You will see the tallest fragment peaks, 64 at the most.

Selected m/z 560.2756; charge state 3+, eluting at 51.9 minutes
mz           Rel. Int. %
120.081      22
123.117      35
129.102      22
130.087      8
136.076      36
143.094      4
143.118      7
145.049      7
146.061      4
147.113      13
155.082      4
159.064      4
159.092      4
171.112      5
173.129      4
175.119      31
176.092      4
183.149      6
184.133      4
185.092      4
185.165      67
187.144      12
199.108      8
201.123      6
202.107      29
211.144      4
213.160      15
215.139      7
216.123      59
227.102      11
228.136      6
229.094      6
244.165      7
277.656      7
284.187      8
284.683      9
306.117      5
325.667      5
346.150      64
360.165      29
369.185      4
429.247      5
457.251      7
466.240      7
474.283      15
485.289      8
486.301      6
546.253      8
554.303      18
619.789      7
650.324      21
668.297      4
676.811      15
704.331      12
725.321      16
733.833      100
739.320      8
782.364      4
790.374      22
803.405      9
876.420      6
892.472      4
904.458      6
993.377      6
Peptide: VINNFC(+57.02)GERDWIR
ID confidence: firm, 99%
Modifications: carbamidomethylation on C6; Monoisotopic mass: 1677.8046 Da; Share of listed intensity explained: 37%; Bonds covered: 8 of 12; Organism: Ectocarpus siliculosus; Precursor neutral mass: 1677.805 Da; Residues whose order the peaks leave open: G7-D10, W11-I12
Assignments: 120.081 imm F | 159.092 imm W | 175.119 y1 | 185.165 a2 | 213.160 b2 | 457.251 y3-NH3 | 466.240 y7++ | 474.283 y3 | 546.253 y8++ | 619.789 y9++ | 668.297 y10-NH3++ | 676.811 y10++ | 725.321 y11-NH3++ | 733.833 y11++ | 790.374 y12++

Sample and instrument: Derived from Ectocarpus siliculosus. The sample: strain: Ec32; material: histones from isolated nuclei; extract: acid-extracted histones, SDS-PAGE gel band, protease digest. The digest was prepared with trypsin. MS instrument: Q Exactive HF-X | fragmentation: HCD.